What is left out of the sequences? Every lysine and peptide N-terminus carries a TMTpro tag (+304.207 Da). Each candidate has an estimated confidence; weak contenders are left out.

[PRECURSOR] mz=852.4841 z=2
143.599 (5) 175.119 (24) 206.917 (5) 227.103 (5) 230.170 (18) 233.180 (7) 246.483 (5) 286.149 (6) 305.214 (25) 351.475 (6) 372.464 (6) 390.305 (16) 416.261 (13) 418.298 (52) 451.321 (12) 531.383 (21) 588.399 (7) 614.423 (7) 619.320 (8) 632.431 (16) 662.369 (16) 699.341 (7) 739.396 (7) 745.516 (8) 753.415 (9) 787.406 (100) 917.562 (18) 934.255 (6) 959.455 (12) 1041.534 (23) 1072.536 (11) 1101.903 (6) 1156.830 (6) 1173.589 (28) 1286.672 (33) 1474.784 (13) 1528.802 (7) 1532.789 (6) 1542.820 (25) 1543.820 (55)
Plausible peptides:
  LLTIGDANGEIQR (confidence 99%)
Elemental formula: C67[13C]7H127N19[15N]2O24; Calculated monoisotopic mass: 1702.9538 Da; Mass error: -0.1 ppm; Matched intensity: 60%; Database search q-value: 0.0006; Species: Mus musculus; Measured neutral mass: 1702.954 Da; Residues the ladder does not order: G5-D6, A7-E10, I11-Q12
Fragment assignments:
* 175.119 = y1
* 286.149 = y2-NH3
* 305.214 = intact tag
* 390.305 = a1
* 416.261 = y3
* 418.298 = b1
* 531.383 = b2
* 614.423 = b3-H2O
* 632.431 = b3
* 699.341 = y6-NH3
* 745.516 = b4
* 787.406 = y7
* 917.562 = b6
* 959.455 = y9
* 1072.536 = y10
* 1173.589 = y11
* 1286.672 = y12

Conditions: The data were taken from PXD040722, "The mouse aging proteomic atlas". The sample under study is from Mus musculus. The sample: strain: C57BL/6J; genotype: wild type; mixed in run: ages 6, 15, 24 and 30 months. Protein cleavage by trypsin. Acquisition was done on Orbitrap Fusion Lumos.